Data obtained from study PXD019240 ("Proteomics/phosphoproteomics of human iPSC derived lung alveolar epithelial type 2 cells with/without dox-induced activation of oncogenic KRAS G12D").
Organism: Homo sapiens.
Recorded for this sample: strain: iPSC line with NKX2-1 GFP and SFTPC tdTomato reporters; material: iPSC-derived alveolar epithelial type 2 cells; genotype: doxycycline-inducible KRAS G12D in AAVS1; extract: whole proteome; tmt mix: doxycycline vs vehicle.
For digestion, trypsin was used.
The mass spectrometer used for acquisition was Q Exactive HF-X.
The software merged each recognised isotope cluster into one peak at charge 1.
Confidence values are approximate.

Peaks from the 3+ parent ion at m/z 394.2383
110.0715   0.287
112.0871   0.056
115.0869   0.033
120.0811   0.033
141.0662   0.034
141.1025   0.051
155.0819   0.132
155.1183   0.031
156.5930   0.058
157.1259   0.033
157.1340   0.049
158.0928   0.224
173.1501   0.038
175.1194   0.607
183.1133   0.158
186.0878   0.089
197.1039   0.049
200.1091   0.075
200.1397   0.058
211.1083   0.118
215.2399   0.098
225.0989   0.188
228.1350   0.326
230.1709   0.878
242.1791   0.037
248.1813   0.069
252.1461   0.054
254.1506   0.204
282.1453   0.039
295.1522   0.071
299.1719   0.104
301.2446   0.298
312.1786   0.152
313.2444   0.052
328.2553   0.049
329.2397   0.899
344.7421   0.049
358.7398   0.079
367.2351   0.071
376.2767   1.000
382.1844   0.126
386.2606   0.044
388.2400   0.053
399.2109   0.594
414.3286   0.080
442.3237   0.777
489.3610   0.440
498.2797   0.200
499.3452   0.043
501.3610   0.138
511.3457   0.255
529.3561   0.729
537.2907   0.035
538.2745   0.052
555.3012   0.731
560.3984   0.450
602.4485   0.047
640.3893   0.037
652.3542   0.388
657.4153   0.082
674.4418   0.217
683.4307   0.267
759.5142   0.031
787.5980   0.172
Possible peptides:
- [TMT6plex]-VLSPGVSHR (99%)
Elemental formula: C49[13C]4H90N15[15N]O14 | Theoretical neutral mass: 1179.6927 Da | Intensity explained: 67% | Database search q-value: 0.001 | Source protein: Mediator of DNA damage checkpoint protein 1 (MDC1, Q14676) | Location: 106-114 | Neutral mass: 1179.693 Da
Fragment assignments:
110.0715   0.287 imm H
112.0871   0.056 imm R-NH3
115.0869   0.033 none
120.0811   0.033 none
141.0662   0.034 none
141.1025   0.051 none
155.0819   0.132 PG internal
155.1183   0.031 none
156.5930   0.058 y2^2+
157.1259   0.033 none
157.1340   0.049 none
158.0928   0.224 y1-NH3
173.1501   0.038 none
175.1194   0.607 y1
183.1133   0.158 none
186.0878   0.089 none
197.1039   0.049 SH-CO internal
200.1091   0.075 y3^2+
200.1397   0.058 none
211.1083   0.118 none
215.2399   0.098 none
225.0989   0.188 SH internal
228.1350   0.326 none
230.1709   0.878 tag ion
242.1791   0.037 none
248.1813   0.069 none
252.1461   0.054 none
254.1506   0.204 PGV internal
282.1453   0.039 none
295.1522   0.071 y2-NH3
299.1719   0.104 none
301.2446   0.298 a1
312.1786   0.152 y2
313.2444   0.052 none
328.2553   0.049 none
329.2397   0.899 b1
344.7421   0.049 none
358.7398   0.079 none
367.2351   0.071 none
376.2767   1.000 none
382.1844   0.126 y3-NH3
386.2606   0.044 none
388.2400   0.053 precursor-H2O^3+
399.2109   0.594 y3
414.3286   0.080 a2
442.3237   0.777 b2
489.3610   0.440 none
498.2797   0.200 y4
499.3452   0.043 none
501.3610   0.138 a3
511.3457   0.255 b3-H2O
529.3561   0.729 b3
537.2907   0.035 y5-H2O
538.2745   0.052 y5-NH3
555.3012   0.731 y5
560.3984   0.450 none
602.4485   0.047 none
640.3893   0.037 none
652.3542   0.388 y6
657.4153   0.082 none
674.4418   0.217 none
683.4307   0.267 b5
759.5142   0.031 none
787.5980   0.172 none